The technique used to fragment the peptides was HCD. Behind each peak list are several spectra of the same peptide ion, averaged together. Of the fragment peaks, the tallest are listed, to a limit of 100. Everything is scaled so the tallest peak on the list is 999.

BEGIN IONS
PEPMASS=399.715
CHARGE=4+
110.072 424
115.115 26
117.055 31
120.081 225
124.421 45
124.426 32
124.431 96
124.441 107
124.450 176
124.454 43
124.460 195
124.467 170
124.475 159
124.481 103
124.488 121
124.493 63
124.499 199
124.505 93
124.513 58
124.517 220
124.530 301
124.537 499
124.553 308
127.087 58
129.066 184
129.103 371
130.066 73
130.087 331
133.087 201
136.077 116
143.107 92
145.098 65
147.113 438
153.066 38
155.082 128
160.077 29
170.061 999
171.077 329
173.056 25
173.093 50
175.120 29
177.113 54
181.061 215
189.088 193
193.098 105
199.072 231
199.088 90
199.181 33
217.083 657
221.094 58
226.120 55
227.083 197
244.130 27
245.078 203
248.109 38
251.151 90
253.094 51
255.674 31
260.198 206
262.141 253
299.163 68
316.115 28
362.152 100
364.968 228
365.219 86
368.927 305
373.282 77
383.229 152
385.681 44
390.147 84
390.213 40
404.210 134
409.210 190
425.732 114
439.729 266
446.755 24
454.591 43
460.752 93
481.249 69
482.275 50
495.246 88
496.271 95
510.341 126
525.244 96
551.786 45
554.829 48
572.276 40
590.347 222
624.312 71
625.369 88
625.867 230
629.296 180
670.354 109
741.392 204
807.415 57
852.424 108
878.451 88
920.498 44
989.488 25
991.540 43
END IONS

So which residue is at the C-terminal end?
K (lysine).

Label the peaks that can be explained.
[(110.072, "imm(H)"), (129.103, "y1-H2O"), (130.087, "y1-NH3"), (147.113, "y1"), (189.088, "a2"), (199.072, "b2-H2O"), (217.083, "b2"), (255.674, "y4^2"), (260.198, "y2"), (316.115, "internal-DEA"), (373.282, "y3"), (510.341, "y4"), (554.829, "y9^2"), (590.347, "y10^2"), (625.369, "y5"), (625.867, "y11^2")]

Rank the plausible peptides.
TDEAADRVIDHLIK
Confidence: confident, 99%